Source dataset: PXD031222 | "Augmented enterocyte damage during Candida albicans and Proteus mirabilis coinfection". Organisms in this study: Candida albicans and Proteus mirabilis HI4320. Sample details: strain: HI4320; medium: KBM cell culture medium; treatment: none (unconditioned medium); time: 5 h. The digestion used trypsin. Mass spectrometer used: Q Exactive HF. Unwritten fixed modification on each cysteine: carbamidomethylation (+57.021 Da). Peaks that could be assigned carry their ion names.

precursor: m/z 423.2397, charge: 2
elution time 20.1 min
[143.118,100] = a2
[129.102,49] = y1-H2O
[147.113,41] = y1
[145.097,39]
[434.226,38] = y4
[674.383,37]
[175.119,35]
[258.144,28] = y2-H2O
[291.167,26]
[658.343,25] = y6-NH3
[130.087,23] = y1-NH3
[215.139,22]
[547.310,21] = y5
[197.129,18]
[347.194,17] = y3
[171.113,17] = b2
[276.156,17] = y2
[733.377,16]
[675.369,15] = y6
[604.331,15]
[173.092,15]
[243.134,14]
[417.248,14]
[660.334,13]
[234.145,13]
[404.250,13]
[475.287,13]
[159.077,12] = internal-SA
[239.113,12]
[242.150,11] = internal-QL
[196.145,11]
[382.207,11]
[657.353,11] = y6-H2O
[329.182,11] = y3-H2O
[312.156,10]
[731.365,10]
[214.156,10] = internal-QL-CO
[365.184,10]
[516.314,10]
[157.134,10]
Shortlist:
1) AVQLSAEK | 99%
Modified residues: none
Calculated mass: 844.4654 Da
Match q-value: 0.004
Residues the ladder does not order: A1-V2
Apparently also in the isolation window: IEEALGSK/2 at m/z 423.73, with 234.145 y2 | 243.134 b2 | 291.167 y3 | 404.250 y4 | 475.287 y5 | 604.331 y6 | 733.377 y7